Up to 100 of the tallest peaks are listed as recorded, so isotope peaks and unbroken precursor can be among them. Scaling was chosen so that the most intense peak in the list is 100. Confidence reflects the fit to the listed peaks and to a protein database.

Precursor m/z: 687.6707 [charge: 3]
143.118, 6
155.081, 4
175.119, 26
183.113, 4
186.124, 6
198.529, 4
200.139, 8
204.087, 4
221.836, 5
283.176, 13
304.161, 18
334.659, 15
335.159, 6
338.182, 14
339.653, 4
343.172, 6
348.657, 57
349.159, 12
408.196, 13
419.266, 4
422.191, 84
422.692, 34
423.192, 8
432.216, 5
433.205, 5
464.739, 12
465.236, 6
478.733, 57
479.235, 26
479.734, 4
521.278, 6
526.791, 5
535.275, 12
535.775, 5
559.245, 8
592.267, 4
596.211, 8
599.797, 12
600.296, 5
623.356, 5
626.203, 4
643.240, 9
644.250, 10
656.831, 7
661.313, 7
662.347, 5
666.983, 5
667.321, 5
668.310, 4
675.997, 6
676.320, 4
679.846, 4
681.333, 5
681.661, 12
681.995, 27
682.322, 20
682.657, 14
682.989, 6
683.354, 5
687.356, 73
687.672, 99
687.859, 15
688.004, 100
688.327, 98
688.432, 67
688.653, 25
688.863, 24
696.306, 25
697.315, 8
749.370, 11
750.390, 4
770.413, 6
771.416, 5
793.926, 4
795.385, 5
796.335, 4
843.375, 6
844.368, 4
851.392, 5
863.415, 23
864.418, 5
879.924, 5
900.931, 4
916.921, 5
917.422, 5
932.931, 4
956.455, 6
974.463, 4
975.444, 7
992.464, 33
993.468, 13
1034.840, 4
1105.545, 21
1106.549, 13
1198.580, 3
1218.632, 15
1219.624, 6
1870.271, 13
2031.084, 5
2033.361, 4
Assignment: RADESHFLIENSTKEER
Confidence: 0.99
PTMs: none
Precursor error: -1.0 ppm
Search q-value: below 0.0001
Protein match: DNA topoisomerase 2-binding protein 1 (TOPBP1, Q92547)
Position in protein: 730-746
Measured neutral mass: 2059.990 Da
Order taken from the database: R1-D3, E4-S5, N11-S12, T13-K14
Marked peaks: 175.12 is y(1); 304.16 is y(2); 339.65 is b(6)-H2O(2+); 343.17 is b(3); 348.66 is b(6)(2+); 349.16 is b(6)(2+) isotope; 422.19 is b(7)(2+); 422.69 is b(7)(2+) isotope; 423.19 is b(7)(2+) 2nd isotope; 432.22 is y(7)(2+); 433.21 is y(3); 478.73 is b(8)(2+); 479.24 is b(8)(2+) isotope; 479.73 is b(8)(2+) 2nd isotope; 535.28 is b(9)(2+); 535.78 is b(9)(2+) isotope; 559.25 is b(5); 599.80 is b(10)(2+); 600.30 is b(10)(2+) isotope; 662.35 is y(5); 668.31 is a(6); 682.00 is precursor-NH3(3+); 683.35 is y(11)(2+); 687.67 is precursor(3+); 688.00 is precursor(3+) isotope; 696.31 is b(6); 697.32 is b(6) isotope; 843.38 is b(7); 863.42 is y(7); 864.42 is y(7) isotope; 956.46 is b(8); 975.44 is y(8)-NH3; 992.46 is y(8); 993.47 is y(8) isotope; 1105.55 is y(9); 1106.55 is y(9) isotope; 1198.58 is b(10); 1218.63 is y(10)

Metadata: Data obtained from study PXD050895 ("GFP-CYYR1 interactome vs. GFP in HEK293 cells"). The biological material was derived from Homo sapiens. Sample conditions: strain: HEK293; material: cell lysate; extract: GFP-Trap affinity pull-down. Digestion was done with trypsin. MS/MS on Q Exactive HF-X, fragmentation by HCD.